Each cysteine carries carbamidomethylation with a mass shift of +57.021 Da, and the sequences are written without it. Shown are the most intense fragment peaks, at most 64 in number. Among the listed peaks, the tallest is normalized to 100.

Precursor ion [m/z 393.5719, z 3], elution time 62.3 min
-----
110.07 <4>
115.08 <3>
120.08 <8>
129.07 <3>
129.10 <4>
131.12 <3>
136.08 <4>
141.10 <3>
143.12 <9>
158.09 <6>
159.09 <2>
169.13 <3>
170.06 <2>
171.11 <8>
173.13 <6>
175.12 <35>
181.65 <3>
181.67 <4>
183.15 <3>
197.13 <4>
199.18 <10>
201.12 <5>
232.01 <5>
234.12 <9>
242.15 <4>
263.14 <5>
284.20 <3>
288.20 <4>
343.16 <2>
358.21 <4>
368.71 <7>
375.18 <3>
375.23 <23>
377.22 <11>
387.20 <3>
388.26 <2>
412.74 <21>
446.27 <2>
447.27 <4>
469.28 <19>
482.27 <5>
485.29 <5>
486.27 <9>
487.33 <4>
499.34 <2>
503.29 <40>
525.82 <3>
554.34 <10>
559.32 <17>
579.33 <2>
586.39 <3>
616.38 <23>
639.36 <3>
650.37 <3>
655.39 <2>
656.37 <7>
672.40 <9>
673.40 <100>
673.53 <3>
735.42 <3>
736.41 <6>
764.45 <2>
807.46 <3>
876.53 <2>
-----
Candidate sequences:
1. AGLIAPLRPDR (confidence 0.99)
PTMs: none
Elemental formula: C52H91N17O14
Matched intensity: 26%
Precursor neutral mass: 1177.694 Da
Identified fragments: b2 (129.07) | y1-NH3 (158.09) | y1 (175.12) | b3 (242.15) | y6-NH3^2 (368.71) | y6^2 (377.22) | y3 (387.20) | y7^2 (412.74) | y8^2 (469.28) | int. LRPD (482.27) | y9^2 (525.82) | y10^2 (554.34) | y5-NH3 (639.36) | y6-H2O (735.42) | y6-NH3 (736.41)
Probable second peptide in the scan: LGLQSLR, 2+, precursor 393.75. Ions: b2 (171.11) | b3 (284.20) | y2 (288.20) | y3 (375.23) | y4 (503.29) | y5 (616.38) | y6 (673.40)

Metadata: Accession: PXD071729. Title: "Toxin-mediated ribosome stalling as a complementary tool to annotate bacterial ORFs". The biological source of the sample is Mycobacterium tuberculosis H37Rv. The proteins underwent trypsin digestion. Note that the instrument was Orbitrap Eclipse.